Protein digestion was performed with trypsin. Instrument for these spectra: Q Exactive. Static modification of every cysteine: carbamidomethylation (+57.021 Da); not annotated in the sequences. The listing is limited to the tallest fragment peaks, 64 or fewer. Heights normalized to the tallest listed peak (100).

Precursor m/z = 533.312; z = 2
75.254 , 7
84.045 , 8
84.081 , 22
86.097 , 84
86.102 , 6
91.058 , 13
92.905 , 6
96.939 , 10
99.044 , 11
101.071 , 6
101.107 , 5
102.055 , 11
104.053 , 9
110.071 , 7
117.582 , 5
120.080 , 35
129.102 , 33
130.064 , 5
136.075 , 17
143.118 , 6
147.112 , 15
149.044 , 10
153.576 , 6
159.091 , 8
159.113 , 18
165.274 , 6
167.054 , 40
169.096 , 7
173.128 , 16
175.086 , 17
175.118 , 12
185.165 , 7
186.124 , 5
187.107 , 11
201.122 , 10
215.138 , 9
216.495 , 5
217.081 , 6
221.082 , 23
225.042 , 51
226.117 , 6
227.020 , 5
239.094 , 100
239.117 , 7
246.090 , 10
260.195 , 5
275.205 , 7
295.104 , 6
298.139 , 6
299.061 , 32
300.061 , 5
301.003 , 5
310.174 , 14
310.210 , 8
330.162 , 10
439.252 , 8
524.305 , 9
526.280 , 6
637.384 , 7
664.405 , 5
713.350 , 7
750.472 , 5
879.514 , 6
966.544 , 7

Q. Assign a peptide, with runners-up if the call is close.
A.
1) VSELLTLYK, confident, 99%

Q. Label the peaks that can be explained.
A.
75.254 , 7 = unknown
84.045 , 8 = imm E-H2O
84.081 , 22 = imm K-NH3
86.097 , 84 = imm L/I
86.102 , 6 = unknown
91.058 , 13 = unknown
92.905 , 6 = unknown
96.939 , 10 = unknown
99.044 , 11 = unknown
101.071 , 6 = unknown
101.107 , 5 = imm K
102.055 , 11 = imm E
104.053 , 9 = unknown
110.071 , 7 = unknown
117.582 , 5 = unknown
120.080 , 35 = unknown
129.102 , 33 = y1-H2O
130.064 , 5 = unknown
136.075 , 17 = imm Y
143.118 , 6 = unknown
147.112 , 15 = y1
149.044 , 10 = unknown
153.576 , 6 = unknown
159.091 , 8 = unknown
159.113 , 18 = a2
165.274 , 6 = unknown
167.054 , 40 = unknown
169.096 , 7 = b2-H2O
173.128 , 16 = unknown
175.086 , 17 = unknown
175.118 , 12 = unknown
185.165 , 7 = unknown
186.124 , 5 = unknown
187.107 , 11 = b2
201.122 , 10 = unknown
215.138 , 9 = unknown
216.495 , 5 = unknown
217.081 , 6 = unknown
221.082 , 23 = unknown
225.042 , 51 = unknown
226.117 , 6 = unknown
227.020 , 5 = unknown
239.094 , 100 = unknown
239.117 , 7 = unknown
246.090 , 10 = unknown
260.195 , 5 = unknown
275.205 , 7 = unknown
295.104 , 6 = unknown
298.139 , 6 = b3-H2O
299.061 , 32 = unknown
300.061 , 5 = unknown
301.003 , 5 = unknown
310.174 , 14 = y2
310.210 , 8 = unknown
330.162 , 10 = int(SEL)
439.252 , 8 = unknown
524.305 , 9 = y4
526.280 , 6 = unknown
637.384 , 7 = y5
664.405 , 5 = unknown
713.350 , 7 = unknown
750.472 , 5 = y6
879.514 , 6 = y7
966.544 , 7 = y8

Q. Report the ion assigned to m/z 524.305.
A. The peak at m/z 524.305 is the ion y4, which here means the last 4 residues (TLYK), charge 1+.

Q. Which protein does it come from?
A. Biopolymer transport protein exbB (exbB, A0A0K2G8P5), residues 128 to 136.